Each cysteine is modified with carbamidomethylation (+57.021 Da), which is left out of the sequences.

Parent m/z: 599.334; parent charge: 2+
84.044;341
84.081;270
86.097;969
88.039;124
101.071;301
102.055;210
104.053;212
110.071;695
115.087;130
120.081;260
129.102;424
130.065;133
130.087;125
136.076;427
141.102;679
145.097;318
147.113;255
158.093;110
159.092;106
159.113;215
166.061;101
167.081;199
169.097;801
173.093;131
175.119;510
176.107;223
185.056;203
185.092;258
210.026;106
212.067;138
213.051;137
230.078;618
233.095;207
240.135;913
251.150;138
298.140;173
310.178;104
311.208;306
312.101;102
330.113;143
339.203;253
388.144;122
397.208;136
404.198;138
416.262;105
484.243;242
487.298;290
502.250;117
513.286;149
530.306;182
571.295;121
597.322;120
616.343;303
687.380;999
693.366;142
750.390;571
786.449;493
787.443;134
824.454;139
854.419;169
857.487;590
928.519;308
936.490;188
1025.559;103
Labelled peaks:
mz,ion
175.12,y1 +R
416.26,y4 +AVA
487.30,y5 +A
616.34,y6 +E
687.38,y7 +A
786.45,y8 +V
857.49,y9 +A
928.52,y10 +A
513.29,y11^2+ +P
173.09,b2 +TA
158.09,y1-NH3
145.10,a2
240.14,internal APA
339.20,internal PAAV
84.04,immonium E-H2O
102.06,immonium E
Candidate: TAPAAVAEAAVAR
Estimated confidence: 99%
Mods: none; Explained intensity: 34%; Bond coverage: 9 of 12; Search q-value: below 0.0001; Source protein: Putative GCN1 (BN1205_024090, A0A0F7UX84); Species: Toxoplasma gondii; Observed mass: 1196.653 Da

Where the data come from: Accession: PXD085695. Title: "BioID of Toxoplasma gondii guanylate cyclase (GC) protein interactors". Material from Toxoplasma gondii RH was analysed. Sample conditions: strain: RH; material: tachyzoites (purified from human foreskin fibroblasts); treatment: biotin 160 µM; time: 18 h; medium: D10 medium on human foreskin fibroblasts; extract: streptavidin pull-down of biotinylated proteins, on-bead trypsin digest. Digestion of the proteins employed trypsin. For these measurements the instrument was Q Exactive.